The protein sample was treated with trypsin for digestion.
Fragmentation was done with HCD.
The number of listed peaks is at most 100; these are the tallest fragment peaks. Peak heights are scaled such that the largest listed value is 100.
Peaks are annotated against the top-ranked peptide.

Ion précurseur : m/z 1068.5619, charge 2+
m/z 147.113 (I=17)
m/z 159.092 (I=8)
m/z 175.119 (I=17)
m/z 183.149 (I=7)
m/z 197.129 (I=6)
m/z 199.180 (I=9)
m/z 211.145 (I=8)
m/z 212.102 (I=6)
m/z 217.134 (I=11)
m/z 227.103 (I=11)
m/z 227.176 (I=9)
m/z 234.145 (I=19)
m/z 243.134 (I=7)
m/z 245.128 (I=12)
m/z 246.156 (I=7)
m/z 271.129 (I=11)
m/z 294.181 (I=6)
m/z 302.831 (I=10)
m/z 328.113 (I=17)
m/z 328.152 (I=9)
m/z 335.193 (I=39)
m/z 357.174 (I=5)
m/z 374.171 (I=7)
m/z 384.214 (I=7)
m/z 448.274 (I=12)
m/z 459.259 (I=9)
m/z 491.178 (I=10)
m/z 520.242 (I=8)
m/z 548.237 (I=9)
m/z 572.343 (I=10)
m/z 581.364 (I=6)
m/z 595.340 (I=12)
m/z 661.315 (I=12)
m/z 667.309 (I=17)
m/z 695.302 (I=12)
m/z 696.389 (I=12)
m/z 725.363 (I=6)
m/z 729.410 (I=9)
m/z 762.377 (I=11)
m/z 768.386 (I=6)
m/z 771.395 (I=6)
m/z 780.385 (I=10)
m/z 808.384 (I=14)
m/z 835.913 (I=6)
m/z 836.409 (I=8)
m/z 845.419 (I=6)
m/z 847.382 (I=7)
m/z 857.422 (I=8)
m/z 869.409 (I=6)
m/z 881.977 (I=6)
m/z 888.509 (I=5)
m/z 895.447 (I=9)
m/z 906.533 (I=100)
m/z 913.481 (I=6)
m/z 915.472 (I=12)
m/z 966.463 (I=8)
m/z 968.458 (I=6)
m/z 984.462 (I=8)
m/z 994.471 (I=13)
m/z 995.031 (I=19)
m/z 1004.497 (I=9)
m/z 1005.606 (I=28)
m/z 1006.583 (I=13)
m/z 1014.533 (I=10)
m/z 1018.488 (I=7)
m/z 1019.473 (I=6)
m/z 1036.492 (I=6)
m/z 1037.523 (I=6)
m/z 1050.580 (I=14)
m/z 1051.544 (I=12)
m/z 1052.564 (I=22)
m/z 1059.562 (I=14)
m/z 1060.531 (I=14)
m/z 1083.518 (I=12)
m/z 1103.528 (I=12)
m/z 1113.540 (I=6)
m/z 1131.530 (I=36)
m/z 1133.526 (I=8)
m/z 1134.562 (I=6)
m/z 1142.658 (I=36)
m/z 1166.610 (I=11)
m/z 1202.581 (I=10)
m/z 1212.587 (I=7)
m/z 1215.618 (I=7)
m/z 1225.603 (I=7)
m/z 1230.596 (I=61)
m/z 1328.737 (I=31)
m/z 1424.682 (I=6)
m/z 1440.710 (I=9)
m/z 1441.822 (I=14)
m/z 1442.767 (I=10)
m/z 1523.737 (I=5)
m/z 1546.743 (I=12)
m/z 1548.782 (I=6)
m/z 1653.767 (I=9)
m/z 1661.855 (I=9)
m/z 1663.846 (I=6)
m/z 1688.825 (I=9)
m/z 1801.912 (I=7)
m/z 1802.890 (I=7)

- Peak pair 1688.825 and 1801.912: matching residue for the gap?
  They sit 113.087 apart, and that matches leucine or isoleucine (L/I) (residue mass 113.084).

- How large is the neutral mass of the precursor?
  Result 2135.109 Da; calc: (m/z − 1.00728) × 2.

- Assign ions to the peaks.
  y1 147.113
y2 234.145
y3 335.193
y4 448.274
y5 595.340
y6 696.389
y8 906.533
y9 1005.606
y10 1142.658
y11 1328.737
y12 1441.822
y15 2+ 881.977
y17 2+ 995.031
b2 245.128
b3 374.171
b6 695.302
b7 808.384
b8 994.471
b9 1131.530
b10 1230.596
b12 1440.710
b13 2+ 771.395
b14 1688.825
b15 1801.912
y8-H2O 888.509
b10-H2O 1212.587
b13-H2O 2+ 762.377
b14-H2O 2+ 835.913
a2 217.134
a6 667.309
a9 1103.528
prec-H2O 2+ 1059.562
PL-CO internal 183.149
VP internal 197.129
PL internal 211.145
PE internal 227.103
PET internal 328.152
PLTF internal 459.259
PETGY internal 548.237
PLTFI internal 572.343
PETGYL internal 661.315
Imm-W 159.092
b14-H2O 2+ iso1 836.409

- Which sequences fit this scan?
  FPETGYLWHVPLTFITSK
Est. probability: 0.99

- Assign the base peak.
  Peak m/z 906.533 -> y8: the last 8 residues (PLTFITSK), charge 1+.

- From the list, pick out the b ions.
  b2, b3, b6, b7, b8, b9, b10, b12, b13, b14 and b15.

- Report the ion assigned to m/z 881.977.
  At m/z 881.977 the ion is y15 2+, which denotes the last 15 residues (TGYLWHVPLTFITSK), charge 2+.

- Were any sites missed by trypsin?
  No missed cleavages.